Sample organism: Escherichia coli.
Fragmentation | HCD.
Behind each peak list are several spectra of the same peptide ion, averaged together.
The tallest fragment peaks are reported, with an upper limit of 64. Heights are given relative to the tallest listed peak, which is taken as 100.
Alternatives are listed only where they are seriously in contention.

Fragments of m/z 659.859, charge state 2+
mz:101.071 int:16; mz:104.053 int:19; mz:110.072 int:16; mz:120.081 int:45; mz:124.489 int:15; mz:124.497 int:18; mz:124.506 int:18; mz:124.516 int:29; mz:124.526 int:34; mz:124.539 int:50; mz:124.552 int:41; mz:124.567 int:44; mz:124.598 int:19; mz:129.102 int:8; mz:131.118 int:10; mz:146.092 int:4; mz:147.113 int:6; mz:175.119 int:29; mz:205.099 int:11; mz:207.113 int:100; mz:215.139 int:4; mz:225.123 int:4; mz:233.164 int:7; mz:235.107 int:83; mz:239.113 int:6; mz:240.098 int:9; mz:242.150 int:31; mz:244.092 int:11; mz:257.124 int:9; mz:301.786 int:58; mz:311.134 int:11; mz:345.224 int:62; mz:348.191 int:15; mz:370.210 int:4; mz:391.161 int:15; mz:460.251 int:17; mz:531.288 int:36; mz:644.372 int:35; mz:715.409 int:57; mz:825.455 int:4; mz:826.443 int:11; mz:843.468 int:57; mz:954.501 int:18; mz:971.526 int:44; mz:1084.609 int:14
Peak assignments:
101.071  Q immonium
120.081  F immonium
175.119  y1
207.113  a2
235.107  b2
242.150  int(IQ)
244.092  int(ADG)
257.124  int(QQ)
345.224  y3
348.191  b3
370.210  int(IQQ)
460.251  y4
531.288  y5
644.372  y6
715.409  y7
825.455  y8-H2O
826.443  y8-NH3
843.468  y8
954.501  y9-NH3
971.526  y9
1084.609  y10
Putative IDs:
#1 SFIQQALADGLR (prob. 0.99)
Modified residues: none | Theoretical neutral mass: 1317.7041 Da | Protein's organism: Escherichia coli